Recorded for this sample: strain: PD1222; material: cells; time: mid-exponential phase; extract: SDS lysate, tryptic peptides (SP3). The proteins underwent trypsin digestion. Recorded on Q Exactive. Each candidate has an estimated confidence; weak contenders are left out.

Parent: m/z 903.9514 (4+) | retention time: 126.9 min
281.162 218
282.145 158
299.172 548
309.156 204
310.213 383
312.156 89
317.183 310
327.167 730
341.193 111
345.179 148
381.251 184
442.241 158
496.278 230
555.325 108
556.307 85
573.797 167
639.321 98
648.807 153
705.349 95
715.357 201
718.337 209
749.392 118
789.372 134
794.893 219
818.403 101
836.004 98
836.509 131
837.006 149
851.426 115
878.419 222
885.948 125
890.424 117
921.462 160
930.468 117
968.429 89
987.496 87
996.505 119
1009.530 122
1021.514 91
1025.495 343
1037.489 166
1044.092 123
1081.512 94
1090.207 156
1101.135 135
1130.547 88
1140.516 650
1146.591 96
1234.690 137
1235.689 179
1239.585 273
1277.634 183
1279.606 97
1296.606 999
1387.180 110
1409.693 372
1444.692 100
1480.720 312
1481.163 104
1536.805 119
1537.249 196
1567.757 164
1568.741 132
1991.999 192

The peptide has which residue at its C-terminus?
K, lysine.

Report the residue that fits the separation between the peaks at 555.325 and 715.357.
Observed 160.032, residue mass 160.031, matched to cysteine (C) with carbamidomethylation.

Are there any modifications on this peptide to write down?
Yes. To be listed: carbamidomethylation on C30.

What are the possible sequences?
GTSVPVLADGSQAAVHMPVDLSALGVDFYC[Carbamidomethyl]ITGHK
Confidence in the match: high, 99%

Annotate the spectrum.
y3 341.193
y4 442.241
y5 555.325
y6 715.357
y7 878.419
y8 1025.495
y9 1140.516
y10 1239.585
y11 1296.606
y11²⁺ 648.807
y12 1409.693
y12²⁺ 705.349
y13 1480.720
y14 1567.757
y18 1991.999
y18²⁺ 996.505
y20²⁺ 1130.547
y26²⁺ 1387.180
y27²⁺ 1444.692
y31³⁺ 1090.207
b4 345.179
y18-H2O²⁺ 987.496
b4-H2O 327.167
b18-NH3²⁺ 851.426
a4 317.183
int. PVL 310.213
int. PVD 312.156
int. PVLA 381.251
int. PVLAD 496.278

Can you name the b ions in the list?
b4.